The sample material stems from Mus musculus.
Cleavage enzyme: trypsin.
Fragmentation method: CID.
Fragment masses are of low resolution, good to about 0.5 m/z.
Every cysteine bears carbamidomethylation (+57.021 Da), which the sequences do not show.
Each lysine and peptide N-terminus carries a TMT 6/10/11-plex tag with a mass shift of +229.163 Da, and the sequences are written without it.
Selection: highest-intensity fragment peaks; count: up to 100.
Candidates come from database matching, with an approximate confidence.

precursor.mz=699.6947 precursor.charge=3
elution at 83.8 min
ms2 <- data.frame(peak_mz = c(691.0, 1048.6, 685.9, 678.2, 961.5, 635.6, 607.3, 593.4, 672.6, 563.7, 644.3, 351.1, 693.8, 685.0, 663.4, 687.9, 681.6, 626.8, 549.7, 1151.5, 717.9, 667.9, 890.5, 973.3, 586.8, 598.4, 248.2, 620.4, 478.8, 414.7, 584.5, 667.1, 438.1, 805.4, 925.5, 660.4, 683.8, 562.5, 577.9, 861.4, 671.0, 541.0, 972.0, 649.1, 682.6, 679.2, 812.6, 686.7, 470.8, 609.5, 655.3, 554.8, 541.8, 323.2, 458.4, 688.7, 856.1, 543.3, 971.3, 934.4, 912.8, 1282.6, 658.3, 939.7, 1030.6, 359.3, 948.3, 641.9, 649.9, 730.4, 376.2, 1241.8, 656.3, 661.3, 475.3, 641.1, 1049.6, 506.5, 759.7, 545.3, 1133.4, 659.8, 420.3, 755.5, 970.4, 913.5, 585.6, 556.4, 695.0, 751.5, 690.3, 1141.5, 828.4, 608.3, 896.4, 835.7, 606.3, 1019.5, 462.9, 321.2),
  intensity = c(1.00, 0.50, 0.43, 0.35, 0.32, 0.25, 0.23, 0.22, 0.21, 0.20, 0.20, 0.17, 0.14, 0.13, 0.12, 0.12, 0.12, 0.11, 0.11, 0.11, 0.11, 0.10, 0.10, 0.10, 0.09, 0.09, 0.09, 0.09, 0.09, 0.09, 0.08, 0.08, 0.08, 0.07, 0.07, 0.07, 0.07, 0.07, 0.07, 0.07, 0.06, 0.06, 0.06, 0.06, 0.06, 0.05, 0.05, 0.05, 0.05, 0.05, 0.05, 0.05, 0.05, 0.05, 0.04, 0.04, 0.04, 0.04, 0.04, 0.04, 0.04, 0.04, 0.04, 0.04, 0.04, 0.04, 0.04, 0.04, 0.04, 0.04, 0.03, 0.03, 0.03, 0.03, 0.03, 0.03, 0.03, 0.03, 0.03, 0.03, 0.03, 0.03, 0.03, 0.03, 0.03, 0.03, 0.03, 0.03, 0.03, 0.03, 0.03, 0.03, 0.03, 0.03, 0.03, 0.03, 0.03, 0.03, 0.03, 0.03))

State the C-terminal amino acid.
The residue is lysine (K).

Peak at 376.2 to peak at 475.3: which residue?
Peak-to-peak difference 99.1; matches valine (V), residue mass 99.1.

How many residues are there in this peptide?
Length: 14 residues.

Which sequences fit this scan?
{"FSVHQQSEM(+15.99)DTSVK": 0.99}

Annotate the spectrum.
| m/z | ion |
|---|---|
| 376.2 | y1 |
| 475.3 | y2 |
| 663.4 | y4 |
| 925.5 | y6 |
| 1141.5 | y8 |
| 635.6 | y9(2+) |
| 351.1 | b4(2+) |
| 828.4 | b5 |
| 414.7 | b5(2+) |
| 478.8 | b6(2+) |
| 586.8 | b8(2+) |
| 717.9 | b10(2+) |
| 693.8 | precursor-H2O(3+) |

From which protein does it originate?
Integrin alpha-V (Itgav, P43406), residues 729 to 742.

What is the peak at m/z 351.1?
mz=351.1; ion=b4(2+); description=the first 4 residues (FSVH), charge 2+

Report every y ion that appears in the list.
y1, y2, y4, y6, y8 and y9.

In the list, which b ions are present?
b4, b5, b6, b8 and b10.